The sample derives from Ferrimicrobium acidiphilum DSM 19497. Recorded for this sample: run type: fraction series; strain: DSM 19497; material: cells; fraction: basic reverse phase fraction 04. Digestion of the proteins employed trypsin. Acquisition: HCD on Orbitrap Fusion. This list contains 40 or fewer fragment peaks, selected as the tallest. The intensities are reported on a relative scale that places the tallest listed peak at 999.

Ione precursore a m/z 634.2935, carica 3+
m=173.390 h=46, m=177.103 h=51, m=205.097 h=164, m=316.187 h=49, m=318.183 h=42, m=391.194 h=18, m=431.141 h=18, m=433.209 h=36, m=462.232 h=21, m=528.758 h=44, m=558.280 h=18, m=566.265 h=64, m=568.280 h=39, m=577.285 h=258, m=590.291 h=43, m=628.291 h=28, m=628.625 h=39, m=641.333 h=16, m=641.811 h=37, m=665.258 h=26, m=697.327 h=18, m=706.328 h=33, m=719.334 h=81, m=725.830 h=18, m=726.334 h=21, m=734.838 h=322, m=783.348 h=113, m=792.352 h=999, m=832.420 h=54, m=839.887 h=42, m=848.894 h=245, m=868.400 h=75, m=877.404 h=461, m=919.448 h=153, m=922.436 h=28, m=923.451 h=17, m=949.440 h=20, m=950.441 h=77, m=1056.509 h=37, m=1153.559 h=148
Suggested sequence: FGLN(deam)GEEPHSIEQASER
Conf.: 0.99
Modified residues: deamidation on N4; Error: -0.6 ppm; Intensity explained: 93%; Cleavages seen: 14 of 16; Protein match: RNA polymerase sigma factor SigB (sigB, A0A0D8FSN5); Location: 375-391; Organism: Ferrimicrobium acidiphilum; Precursor neutral mass: 1899.859 Da; Residues the ladder does not order: S15-R17
Fragment annotation: {"y14^2": 792.352, "y16^2": 877.404, "y13^2": 734.838, "y10^2": 577.285, "y15^2": 848.894, "b2": 205.097, "y8": 919.448, "y10": 1153.559, "y14-H2O^2": 783.348, "y6": 719.334, "y16-H2O^2": 868.400, "y15^3": 566.265, "y7": 832.420, "a2": 177.103, "y9^2": 528.758, "y5": 590.291, "b3": 318.183, "y15-H2O^2": 839.887, "precursor-NH3^3": 628.625, "y10-H2O^2": 568.280, "y11^2": 641.811, "y9": 1056.509, "b4": 433.209, "y12^2": 706.328, "precursor-H2O^3": 628.291, "y4": 462.232, "y13-H2O^2 M+1": 726.334, "y13-H2O^2": 725.830, "y12-H2O^2": 697.327, "y3": 391.194, "internal N(deam)GEE": 431.141}